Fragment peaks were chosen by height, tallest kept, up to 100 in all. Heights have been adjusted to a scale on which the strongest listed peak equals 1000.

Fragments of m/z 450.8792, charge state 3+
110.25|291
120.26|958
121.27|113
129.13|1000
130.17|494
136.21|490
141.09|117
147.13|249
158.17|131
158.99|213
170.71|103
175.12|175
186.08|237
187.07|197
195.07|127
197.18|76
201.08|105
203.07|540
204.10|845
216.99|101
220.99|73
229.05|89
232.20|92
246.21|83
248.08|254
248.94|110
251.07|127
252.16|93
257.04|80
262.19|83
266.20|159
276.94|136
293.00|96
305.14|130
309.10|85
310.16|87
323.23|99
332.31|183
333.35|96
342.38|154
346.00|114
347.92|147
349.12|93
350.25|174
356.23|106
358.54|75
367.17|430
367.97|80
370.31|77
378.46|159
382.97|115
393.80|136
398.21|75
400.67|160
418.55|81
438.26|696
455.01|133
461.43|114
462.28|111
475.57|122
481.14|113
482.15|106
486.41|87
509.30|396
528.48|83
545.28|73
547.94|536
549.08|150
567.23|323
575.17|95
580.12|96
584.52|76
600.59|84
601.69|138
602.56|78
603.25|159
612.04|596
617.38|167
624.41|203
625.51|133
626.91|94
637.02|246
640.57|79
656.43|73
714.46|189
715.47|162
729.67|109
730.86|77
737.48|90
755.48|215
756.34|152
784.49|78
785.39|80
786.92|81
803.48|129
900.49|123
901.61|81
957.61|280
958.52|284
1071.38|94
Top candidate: GAGAHGWFEAYGK (99%)
Molecular formula: C63H83N17O17
Calculated mass: 1349.6153 Da
Precursor mass error: +0.4 ppm
Cleavages seen: 9 of 12
Protein match: Catalase (katA, A0A1S1NVM4)
Residues: 59-71
Protein's organism: Methylorubrum extorquens
Precursor neutral mass: 1349.616 Da
Residues whose order the peaks leave open: G1-A2, H5-G6, W7-F8
Annotated peaks: imm F 120.26, b2+ or y1-H2O+ 129.13, imm Y 136.21, y1+ 147.13, imm W 158.99, b3+ 186.08, y2+ 204.10, b4+ 257.04, y3+ 367.17, y3+ M+1 367.97, y4+ 438.26, y9++ 547.94, y5+ 567.23, y11++ 612.04, b8+ 784.49, y7+ 900.49, y7+ M+1 901.61

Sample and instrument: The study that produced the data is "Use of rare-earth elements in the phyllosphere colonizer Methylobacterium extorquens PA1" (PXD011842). Derived from Methylorubrum extorquens PA1. Sample details: strain: PA1; material: bacterial cells. Proteins were proteolysed with trypsin. Fragment spectra were generated by HCD and measured on Orbitrap Fusion. Low-resolution MS/MS; allow 0.5 m/z on fragment masses.